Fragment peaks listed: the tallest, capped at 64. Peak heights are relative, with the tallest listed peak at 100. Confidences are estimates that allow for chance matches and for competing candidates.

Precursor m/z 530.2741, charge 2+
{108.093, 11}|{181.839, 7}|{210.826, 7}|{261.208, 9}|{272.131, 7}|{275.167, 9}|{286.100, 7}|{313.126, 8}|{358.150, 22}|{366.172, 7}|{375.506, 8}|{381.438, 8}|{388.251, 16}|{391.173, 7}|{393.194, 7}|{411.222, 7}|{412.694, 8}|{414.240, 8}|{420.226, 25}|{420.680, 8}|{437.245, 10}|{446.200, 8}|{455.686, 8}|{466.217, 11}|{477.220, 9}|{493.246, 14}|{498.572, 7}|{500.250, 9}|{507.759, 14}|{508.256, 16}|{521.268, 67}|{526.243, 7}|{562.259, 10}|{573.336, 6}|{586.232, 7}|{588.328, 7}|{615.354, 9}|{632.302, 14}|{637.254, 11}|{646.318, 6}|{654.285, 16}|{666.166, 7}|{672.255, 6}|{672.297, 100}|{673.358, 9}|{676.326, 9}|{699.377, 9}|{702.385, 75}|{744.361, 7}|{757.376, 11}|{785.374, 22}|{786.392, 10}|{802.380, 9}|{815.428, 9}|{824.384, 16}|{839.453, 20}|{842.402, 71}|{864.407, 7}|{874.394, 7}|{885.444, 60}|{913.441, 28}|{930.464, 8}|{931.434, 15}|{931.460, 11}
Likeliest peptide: [+57.0215]-EREAELGAK (prob. 40%); E[+57.0215]REAELGAK (prob. 40%); ERE[+57.0215]AELGAK (prob. 5%)
Observed mass: 1058.534 Da
Assignments (best match):
272.131 b_4 2+
275.167 y_3
388.251 y_4
393.194 b_6 2+
412.694 b_7-H2O 2+
437.245 y_8 2+
521.268 precursor-H2O 2+
588.328 y_6
654.285 b_5-H2O
672.297 b_5
699.377 y_7-H2O
785.374 b_6
824.384 b_7-H2O
842.402 b_7
885.444 a_8
913.441 b_8

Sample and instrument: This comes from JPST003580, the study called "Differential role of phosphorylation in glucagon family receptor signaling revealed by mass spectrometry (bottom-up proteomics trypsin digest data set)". Organism of origin: Homo sapiens. The study asks which C-terminal tail residues of glucagon-family class B1 GPCRs (GCGR, GIPR, GLP-1R) become phosphorylated after agonist stimulation. In this bottom-up dataset, HEK293-derived cells transiently expressing FLAG-tagged GCGR or GIPR were stimulated for 10 min with 1 µM native peptide agonist or DMSO vehicle. In a further GCGR experiment, cells were treated with a biotinylated agonist or antagonist and the receptor was enriched on streptavidin. Receptors were immunoprecipitated or enriched and digested with trypsin for phosphopeptide quantification. Sample details: strain: FreeStyle 293-F; material: cells; treatment: biotinylated GCGR agonist; dose: 1 µM; time: 10 min. The peptides result from digestion with trypsin.